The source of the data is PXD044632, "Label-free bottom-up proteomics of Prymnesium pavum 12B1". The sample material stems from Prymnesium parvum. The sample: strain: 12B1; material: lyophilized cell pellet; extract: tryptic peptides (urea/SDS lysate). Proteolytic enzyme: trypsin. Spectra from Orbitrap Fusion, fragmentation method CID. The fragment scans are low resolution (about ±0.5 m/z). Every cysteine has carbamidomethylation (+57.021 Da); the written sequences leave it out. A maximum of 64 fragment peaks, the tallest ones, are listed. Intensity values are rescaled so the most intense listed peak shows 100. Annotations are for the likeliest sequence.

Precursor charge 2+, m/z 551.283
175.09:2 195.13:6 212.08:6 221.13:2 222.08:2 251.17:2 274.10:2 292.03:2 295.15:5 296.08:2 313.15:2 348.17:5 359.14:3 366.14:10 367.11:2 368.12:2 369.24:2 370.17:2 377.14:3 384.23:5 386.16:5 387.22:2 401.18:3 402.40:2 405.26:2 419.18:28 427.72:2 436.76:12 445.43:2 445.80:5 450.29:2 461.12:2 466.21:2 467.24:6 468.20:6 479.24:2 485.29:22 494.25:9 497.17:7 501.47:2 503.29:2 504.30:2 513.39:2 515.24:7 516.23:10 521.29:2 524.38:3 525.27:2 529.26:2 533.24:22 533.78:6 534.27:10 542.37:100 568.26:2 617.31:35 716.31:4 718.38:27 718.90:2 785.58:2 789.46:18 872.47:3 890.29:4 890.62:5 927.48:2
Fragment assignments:
m/z 175.09: y1
m/z 195.13: b2-NH3
m/z 212.08: b2
m/z 295.15: b3-H2O
m/z 313.15: b3
m/z 366.14: b4-H2O
m/z 436.76: y8-H2O++
m/z 445.80: y8++
m/z 467.24: b5-H2O
m/z 468.20: b5-NH3
m/z 485.29: b5
m/z 494.25: y9++
m/z 516.23: y4
m/z 542.37: precursor-H2O++
m/z 568.26: b6-H2O
m/z 617.31: y5
m/z 718.38: y6
m/z 789.46: y7
m/z 872.47: y8-H2O
m/z 890.62: y8
m/z 927.48: b9
Potential peptides:
  NPTATTNNLR | 0.99
Modified residues: none | Chemical formula: C44H76N16O17 | Calculated monoisotopic mass: 1100.5574 Da | Share of listed intensity explained: 64% | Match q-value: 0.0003 | From protein: alanine--glyoxylate transaminase (AB1Y20_022854, A0AB34JE10) | Position in protein: 398-407 | Taxon: Prymnesium parvum | Observed mass: 1100.551 Da | Order taken from the database: N7-L9